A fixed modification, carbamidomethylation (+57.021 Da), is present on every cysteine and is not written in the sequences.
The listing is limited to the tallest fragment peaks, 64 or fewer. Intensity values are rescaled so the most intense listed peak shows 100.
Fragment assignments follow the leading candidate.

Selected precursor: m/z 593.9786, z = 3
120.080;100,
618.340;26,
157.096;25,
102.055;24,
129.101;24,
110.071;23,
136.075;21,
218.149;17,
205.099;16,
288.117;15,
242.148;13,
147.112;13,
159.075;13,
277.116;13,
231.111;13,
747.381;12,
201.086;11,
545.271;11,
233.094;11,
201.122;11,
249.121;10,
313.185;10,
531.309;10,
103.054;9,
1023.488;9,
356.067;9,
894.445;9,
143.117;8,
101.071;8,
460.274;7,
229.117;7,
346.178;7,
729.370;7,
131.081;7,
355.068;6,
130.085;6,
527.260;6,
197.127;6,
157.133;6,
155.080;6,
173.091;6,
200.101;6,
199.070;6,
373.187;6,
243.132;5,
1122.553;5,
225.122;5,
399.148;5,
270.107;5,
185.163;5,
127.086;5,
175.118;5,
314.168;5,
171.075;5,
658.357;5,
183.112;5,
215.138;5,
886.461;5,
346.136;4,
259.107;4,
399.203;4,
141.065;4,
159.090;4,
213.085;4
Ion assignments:
- y1, 147.112
- y2, 218.149
- y4, 460.274
- y5, 531.309
- y6, 618.340
- y7, 747.381
- y8, 894.445
- y9, 1023.488
- y10, 1122.553
- b2, 233.094
- b3, 346.178
- b5, 545.271
- b6, 658.357
- b8, 886.461
- y1-H2O, 129.101
- y1-NH3, 130.085
- y2-NH3, 201.122
- y7-H2O, 729.370
- b5-H2O, 527.260
- a2, 205.099
- internal SA-CO, 131.081
- internal SA-H2O, 141.065
- internal SA, 159.075
- internal AE-CO, 173.091
- internal QA, 200.101
- internal AE, 201.086
- internal EI-CO, 215.138
- internal EI-H2O, 225.122
- internal VE, 229.117
- internal LQ, 242.148
- internal EI, 243.132
- internal EF-CO, 249.121
- internal EF-H2O, 259.107
- internal ESA-H2O, 270.107
- internal EF, 277.116
- internal ESA, 288.117
- internal LQA, 313.185
- internal AEI, 314.168
- internal MLQ, 373.187
- imm. Q, 101.071
- imm. E, 102.055
- imm. F, 120.080
What it could be: {"TMLQALVEFESAEIAK": "99%"}
Molecular formula: C79H130N18O26S
Mass error: +0.9 ppm
Matched intensity: 73%
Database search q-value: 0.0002
Protein: Bm2739 (bma-hrpl-1, A0A0I9N3M8)
Location: 161-176
Measured neutral mass: 1778.914 Da

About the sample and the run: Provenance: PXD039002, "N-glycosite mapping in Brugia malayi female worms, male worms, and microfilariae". The sample was prepared from Brugia malayi. Recorded for this sample: material: microfilariae; time: microfilariae; treatment: PNGase F deglycosylation in 18O water; extract: total tryptic peptides (no enrichment). Digestion enzyme: trypsin. Run on Q Exactive, fragmented with HCD.